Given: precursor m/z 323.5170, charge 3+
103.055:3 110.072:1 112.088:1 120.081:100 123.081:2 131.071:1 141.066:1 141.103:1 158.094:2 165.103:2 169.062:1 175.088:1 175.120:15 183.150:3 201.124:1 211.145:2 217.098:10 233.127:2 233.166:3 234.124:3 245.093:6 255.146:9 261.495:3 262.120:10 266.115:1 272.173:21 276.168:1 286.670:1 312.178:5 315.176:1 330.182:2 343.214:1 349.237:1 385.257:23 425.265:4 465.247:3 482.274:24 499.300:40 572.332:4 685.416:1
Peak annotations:
* 175.120 = y1
* 312.178 = y2
* 425.265 = y3
* 572.332 = y4
* 286.670 = y4++
* 685.416 = y5
* 343.214 = y5++
* 261.495 = y6+++
* 158.094 = y1-NH3
* 169.062 = b2-H2O
* 266.115 = b3-H2O
* 183.150 = int PL-CO
* 211.145 = int PL
* 110.072 = Imm-H
* 112.088 = Imm-R-NH3
* 120.081 = Imm-F
Best match: EGPLFIHR
Posterior probability: 0.99
Mods: none
Elemental formula: C45H69N13O11
Calculated monoisotopic mass: 967.5240 Da
Precursor error: +5.4 ppm
Explained intensity: 46%
Backbone bonds with an ion: 6 of 7
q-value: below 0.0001
Residues whose order the peaks leave open: E1-G2

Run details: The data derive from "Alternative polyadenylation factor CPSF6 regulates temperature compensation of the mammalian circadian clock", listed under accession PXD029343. The sample derives from Homo sapiens. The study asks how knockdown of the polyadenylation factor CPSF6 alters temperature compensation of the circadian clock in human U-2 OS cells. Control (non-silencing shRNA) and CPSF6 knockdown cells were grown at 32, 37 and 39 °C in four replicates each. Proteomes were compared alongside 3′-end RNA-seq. Peptides were generated by digestion with trypsin. Fragmentation was carried out by HCD, with Q Exactive HF as the instrument.